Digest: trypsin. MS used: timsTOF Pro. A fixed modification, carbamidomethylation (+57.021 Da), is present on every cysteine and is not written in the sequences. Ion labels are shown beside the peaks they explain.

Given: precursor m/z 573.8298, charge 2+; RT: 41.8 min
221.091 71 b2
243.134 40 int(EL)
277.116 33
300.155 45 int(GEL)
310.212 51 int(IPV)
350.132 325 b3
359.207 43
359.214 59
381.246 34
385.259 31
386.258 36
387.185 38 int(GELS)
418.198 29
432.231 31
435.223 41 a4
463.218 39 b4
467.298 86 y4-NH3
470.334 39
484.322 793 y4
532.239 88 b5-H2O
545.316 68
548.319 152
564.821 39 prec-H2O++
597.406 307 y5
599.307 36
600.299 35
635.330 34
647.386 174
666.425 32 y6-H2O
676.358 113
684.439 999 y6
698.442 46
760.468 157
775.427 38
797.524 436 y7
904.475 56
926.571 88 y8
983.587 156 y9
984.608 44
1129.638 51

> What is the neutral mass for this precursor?
1145.645 Da, from (m/z − 1.00728) × 2.

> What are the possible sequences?
YGELSIPVLR
Certainty: 99%
Not ruled out: none

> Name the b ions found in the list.
b2, b3 and b4.

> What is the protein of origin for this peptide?
TonB-dependent outer membrane receptor (CCNA_01155, A0A0H3C8S1), residues 594 to 603.

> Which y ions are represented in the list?
y4, y5, y6, y7, y8 and y9.

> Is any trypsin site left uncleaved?
No.